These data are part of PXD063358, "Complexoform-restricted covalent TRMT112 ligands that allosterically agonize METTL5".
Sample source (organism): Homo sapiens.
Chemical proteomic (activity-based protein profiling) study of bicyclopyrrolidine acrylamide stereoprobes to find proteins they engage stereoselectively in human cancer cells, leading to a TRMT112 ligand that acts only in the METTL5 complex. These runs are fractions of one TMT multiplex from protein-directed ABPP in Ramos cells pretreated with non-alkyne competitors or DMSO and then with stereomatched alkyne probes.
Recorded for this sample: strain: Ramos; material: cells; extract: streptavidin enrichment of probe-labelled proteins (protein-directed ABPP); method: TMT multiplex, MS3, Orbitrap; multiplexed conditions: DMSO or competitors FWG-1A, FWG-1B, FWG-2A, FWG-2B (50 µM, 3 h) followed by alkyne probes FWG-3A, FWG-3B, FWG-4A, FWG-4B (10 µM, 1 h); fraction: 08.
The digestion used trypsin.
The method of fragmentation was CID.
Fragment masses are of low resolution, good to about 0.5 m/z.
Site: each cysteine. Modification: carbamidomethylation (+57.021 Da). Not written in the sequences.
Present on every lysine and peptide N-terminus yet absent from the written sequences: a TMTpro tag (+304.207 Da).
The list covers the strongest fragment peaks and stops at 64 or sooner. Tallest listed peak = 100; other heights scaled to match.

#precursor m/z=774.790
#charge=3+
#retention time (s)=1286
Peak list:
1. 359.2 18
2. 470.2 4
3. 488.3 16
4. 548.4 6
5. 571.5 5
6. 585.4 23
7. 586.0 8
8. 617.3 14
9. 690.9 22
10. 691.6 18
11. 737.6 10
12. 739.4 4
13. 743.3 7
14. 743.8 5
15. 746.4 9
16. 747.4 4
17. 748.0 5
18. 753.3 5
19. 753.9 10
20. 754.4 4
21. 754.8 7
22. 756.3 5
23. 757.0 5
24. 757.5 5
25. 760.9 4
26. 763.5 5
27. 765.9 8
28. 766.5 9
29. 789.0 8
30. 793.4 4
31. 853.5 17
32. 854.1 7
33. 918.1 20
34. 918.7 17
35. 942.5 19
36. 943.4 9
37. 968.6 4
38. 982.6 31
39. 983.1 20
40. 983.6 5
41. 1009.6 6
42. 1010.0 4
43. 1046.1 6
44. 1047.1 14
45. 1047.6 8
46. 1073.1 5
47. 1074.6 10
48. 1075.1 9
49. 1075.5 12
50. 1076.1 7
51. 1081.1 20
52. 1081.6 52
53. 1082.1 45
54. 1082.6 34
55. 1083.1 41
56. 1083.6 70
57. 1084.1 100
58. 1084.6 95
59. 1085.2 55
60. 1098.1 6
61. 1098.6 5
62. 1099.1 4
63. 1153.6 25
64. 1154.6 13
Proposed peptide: KKPNPVEEEPSR
Estimated probability: 99%
Calculated monoisotopic mass: 2321.3525 Da
Explained intensity: 26%
Cleavages seen: 8 of 11
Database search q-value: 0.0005
Source protein: Proliferation marker protein Ki-67 (MKI67, P46013)
Precursor neutral mass: 2321.348 Da
Identified fragments: y3 = 359.2, y4-18 = 470.2, y4 = 488.3, b2^2+ = 585.4, y5 = 617.3, b4^2+ = 690.9, b1 = 737.6, y6 = 746.4, y6 13C = 747.4, b6^2+ = 789.0, y11^2+ = 793.4, b7^2+ = 853.5, b8^2+ = 918.1, y8 = 942.5, y8 13C = 943.4, b9^2+ = 982.6, b11^2+ = 1074.6, y10 = 1153.6, y10 13C = 1154.6